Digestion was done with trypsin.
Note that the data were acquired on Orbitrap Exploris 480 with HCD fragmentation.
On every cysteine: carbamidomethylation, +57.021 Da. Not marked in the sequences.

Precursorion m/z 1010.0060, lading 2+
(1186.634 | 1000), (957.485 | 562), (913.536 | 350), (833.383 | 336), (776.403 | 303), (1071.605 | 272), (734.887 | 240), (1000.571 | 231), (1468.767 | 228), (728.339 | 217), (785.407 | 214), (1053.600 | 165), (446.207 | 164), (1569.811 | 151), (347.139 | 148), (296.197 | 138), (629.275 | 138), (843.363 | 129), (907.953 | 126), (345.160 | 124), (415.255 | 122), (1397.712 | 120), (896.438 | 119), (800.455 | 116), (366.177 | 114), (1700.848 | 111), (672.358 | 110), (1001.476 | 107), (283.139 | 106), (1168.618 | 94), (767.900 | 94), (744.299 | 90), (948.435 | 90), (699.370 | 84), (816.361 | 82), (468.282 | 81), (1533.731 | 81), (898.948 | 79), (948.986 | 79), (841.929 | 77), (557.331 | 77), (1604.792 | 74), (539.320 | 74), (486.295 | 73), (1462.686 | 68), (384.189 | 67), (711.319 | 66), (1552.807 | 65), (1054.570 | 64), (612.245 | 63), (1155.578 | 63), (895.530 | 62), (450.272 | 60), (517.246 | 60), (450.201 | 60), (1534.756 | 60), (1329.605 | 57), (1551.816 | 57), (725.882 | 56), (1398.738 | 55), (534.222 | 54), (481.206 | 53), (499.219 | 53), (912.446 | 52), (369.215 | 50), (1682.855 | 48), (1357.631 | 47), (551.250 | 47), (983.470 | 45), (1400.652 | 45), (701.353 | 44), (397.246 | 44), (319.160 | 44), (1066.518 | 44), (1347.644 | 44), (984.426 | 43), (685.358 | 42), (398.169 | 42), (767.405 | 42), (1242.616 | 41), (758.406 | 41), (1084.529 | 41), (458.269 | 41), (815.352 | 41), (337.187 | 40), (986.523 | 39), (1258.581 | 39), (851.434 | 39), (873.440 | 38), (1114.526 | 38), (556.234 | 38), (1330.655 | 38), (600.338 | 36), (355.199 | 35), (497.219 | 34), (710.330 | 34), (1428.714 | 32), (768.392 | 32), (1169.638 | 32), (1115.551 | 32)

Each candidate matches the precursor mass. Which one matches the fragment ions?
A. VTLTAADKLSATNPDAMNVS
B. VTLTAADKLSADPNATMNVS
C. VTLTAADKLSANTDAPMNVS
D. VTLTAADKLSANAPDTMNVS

The answer is B, VTLTAADKLSADPNATMNVS. The b and y ion matches total 18 for A, 25 for B, 19 for C and 21 for D.

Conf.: 99%
Peaks accounted for:
  1186.634 b12
  957.485 b19++
  913.536 b9
  833.383 y8
  776.403 b16-H2O++
  1071.605 b11
  734.887 b15++
  1000.571 b10
  1468.767 b15
  785.407 b16++
  1053.600 b11-H2O
  446.207 TMNV internal
  1569.811 b16
  347.139 TMN internal
  296.197 b3-H2O
  629.275 PNATMN internal
  907.953 b18++
  345.160 MNV internal
  415.255 b4
  1397.712 b14
  800.455 b8
  1700.848 b17
  672.358 b7
  283.139 PNA internal
  1168.618 b12-H2O
  699.370 b14++
  816.361 y8-NH3
  468.282 b5-H2O
  1533.731 y15
  898.948 b18-H2O++
  948.986 b19-NH3++
  841.929 b17-H2O++
  557.331 b6
  539.320 b6-H2O
  486.295 b5
  1462.686 y14
  384.189 PNAT internal
  1552.807 b16-NH3
  1054.570 b11-NH3
  895.530 b9-H2O
  450.201 y4
  1551.816 b16-H2O
  725.882 b15-H2O++
  534.222 y5-NH3
  1682.855 b17-H2O
  551.250 y5
  397.246 b4-H2O
  319.160 y3
  1347.644 y13
  398.169 ADPN internal